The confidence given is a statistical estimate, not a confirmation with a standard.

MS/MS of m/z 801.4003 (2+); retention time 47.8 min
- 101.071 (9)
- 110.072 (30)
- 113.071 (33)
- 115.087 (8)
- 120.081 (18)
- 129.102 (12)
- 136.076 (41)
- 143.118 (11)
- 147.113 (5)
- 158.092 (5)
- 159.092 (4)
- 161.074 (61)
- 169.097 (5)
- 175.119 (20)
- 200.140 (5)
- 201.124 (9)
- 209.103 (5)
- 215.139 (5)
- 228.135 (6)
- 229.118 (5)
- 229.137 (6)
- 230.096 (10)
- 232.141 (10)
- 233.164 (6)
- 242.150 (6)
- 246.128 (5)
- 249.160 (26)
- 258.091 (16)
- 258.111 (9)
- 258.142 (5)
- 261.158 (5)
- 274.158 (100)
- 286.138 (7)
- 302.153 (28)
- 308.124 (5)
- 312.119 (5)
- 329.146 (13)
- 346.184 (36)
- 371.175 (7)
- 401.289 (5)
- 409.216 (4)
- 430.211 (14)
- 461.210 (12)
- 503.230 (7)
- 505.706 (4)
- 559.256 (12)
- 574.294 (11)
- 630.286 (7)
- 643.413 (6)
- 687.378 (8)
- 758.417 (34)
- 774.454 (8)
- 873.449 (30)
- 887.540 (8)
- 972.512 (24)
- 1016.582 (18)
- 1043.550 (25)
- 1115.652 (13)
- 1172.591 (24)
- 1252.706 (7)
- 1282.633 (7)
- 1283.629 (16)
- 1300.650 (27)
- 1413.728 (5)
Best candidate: [Carbamidomethyl]-MLQEAVDALLDNGR 80% / M[Carbamidomethyl]LQEAVDALLDNGR 10%
Annotated peaks (top candidate): 101.07 [immonium Q] | 158.09 [y1-NH3] | 161.07 [a1] | 175.12 [y1] | 201.12 [int. LD-CO] | 229.12 [int. LD] | 232.14 [y2] | 242.15 [int. LQ] | 274.16 [a2] | 286.14 [int. AVD] | 302.15 [b2] | 329.15 [int. QEA] | 346.18 [y3] | 430.21 [b3] | 461.21 [y4] | 559.26 [b4] | 574.29 [y5] | 630.29 [b5] | 687.38 [y6] | 758.42 [y7] | 873.45 [y8] | 972.51 [y9] | 1043.55 [y10] | 1172.59 [y11] | 1282.63 [y12-H2O] | 1283.63 [y12-NH3] | 1300.65 [y12] | 1413.73 [y13]

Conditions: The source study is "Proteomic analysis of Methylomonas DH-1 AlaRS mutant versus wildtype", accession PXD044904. In terms of species, the sample is from Methylomonas sp. The proteins underwent trypsin digestion. Instrument = Q Exactive Plus; fragmentation = HCD.